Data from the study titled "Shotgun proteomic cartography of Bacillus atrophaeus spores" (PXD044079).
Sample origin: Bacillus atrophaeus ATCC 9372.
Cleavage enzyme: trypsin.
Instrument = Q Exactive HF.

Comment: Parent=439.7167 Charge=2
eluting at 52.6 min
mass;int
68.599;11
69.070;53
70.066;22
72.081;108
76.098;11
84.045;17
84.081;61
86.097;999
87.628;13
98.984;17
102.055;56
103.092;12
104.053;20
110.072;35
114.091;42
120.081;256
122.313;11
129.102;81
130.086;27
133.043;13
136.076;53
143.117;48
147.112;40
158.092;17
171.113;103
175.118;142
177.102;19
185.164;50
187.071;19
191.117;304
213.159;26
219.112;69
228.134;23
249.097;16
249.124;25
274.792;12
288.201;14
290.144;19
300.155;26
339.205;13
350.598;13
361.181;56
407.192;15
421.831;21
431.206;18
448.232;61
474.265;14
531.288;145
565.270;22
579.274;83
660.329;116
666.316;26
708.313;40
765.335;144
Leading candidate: IGEMC(cam)LR
Match confidence: 99%
Formula: C35H63N11O11S2
Bond coverage: 6 of 6
Protein: cysteine-S-conjugate beta-lyase (BATR1942_13565, A0ABN3ZDB3)
Protein positions: 185-191
Species: Bacillus atrophaeus
Measured neutral mass: 877.419 Da
Ions assigned:
y1: 175.118
y2: 288.201
y3: 448.232
y4: 579.274
y4²⁺: 290.144
y5: 708.313
y6: 765.335
b2: 171.113
b3: 300.155
y1-NH3: 158.092
a2: 143.117
prec-NH3²⁺: 431.206
GE internal: 187.071
E-H2O immonium: 84.045
L/I immonium: 86.097
E immonium: 102.055
M immonium: 104.053
C(cam) immonium: 133.043